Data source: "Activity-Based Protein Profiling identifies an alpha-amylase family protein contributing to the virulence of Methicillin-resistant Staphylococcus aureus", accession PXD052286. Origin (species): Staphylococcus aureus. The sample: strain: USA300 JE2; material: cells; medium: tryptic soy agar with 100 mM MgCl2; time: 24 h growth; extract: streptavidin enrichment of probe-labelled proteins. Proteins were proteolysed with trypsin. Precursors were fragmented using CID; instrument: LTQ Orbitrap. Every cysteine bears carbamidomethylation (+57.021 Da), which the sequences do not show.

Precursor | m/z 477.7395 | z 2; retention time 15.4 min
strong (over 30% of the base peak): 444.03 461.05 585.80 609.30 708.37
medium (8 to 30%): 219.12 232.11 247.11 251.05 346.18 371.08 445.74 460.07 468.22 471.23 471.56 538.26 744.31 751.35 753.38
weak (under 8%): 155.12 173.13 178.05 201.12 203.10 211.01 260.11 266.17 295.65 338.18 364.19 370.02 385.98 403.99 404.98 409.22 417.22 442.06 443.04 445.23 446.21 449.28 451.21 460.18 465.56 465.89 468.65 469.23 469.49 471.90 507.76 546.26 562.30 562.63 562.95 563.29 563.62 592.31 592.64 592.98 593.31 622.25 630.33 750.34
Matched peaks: 338.18 is y2 +YR, 409.22 is y3 +A, 538.26 is y4 +E, 609.30 is y5 +A, 708.37 is y6 +V, 247.11 is b2 +M[Oxidation]V, 346.18 is b3 +V, 417.22 is b4 +A, 546.26 is b5 +E, 219.12 is a2, 445.74 is p-64(2+), 469.23 is p-17(2+)
Interpretation: M[Oxidation]VVAEAYR
ID confidence: 0.99
PTMs: oxidation on M1; Molecular formula: C41H67N11O13S; Precursor error: +0.4 ppm; Species: Staphylococcus aureus; Precursor neutral mass: 953.464 Da